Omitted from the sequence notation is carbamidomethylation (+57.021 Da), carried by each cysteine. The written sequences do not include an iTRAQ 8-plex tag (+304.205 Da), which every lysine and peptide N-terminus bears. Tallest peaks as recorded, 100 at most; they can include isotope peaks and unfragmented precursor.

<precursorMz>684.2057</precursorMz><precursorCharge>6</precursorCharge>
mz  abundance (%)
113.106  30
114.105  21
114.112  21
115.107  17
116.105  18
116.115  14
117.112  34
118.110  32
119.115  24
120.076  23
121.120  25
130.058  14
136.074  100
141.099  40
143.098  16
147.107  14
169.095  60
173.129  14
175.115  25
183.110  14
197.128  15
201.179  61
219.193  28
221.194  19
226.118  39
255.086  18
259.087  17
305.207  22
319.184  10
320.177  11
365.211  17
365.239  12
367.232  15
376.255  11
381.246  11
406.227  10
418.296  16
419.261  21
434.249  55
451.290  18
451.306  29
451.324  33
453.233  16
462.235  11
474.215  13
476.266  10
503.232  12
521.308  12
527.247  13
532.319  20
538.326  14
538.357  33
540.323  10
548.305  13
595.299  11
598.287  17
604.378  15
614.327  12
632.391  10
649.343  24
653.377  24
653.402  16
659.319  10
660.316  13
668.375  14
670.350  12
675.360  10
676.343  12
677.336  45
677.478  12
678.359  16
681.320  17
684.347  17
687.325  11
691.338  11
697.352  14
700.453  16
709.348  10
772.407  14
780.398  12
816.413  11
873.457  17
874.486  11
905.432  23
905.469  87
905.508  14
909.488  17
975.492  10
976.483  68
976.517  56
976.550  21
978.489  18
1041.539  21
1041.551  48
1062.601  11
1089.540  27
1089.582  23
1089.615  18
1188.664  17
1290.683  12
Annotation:
* 113.11 = reporter
* 114.11 = reporter
* 114.11 = reporter
* 115.11 = reporter
* 116.11 = reporter
* 116.12 = reporter
* 117.11 = reporter
* 118.11 = reporter
* 119.12 = reporter
* 121.12 = reporter
* 136.07 = immonium Y
* 226.12 = int. PAG
* 434.25 = b1
* 451.32 = y1
* 538.36 = y2
* 548.31 = b2
* 649.34 = a3
* 653.38 = y3
* 659.32 = b3-H2O
* 660.32 = b3-NH3
* 677.34 = b3
* 772.41 = b4-H2O
* 873.46 = y5
* 905.47 = b5
* 976.48 = b6
* 1041.55 = y7
* 1089.58 = b7
* 1089.62 = y19-H2O(2+)
* 1188.66 = b8
Hits: {"ENELDALVTIGSDAATVLAIGGYPAITVPAGYDSK": "90%"}
Modifications: only the fixed ones
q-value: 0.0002
Neutral mass: 4099.191 Da

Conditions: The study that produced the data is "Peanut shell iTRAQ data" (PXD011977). The sample analysed here came from Arachis hypogaea. Recorded for this sample: run type: fraction series; material: shell; extract: high-pH reversed-phase peptide fraction; itraq channels: mixed treatment conditions. Proteins were cut into peptides with trypsin. The mass spectrometer was TripleTOF 5600.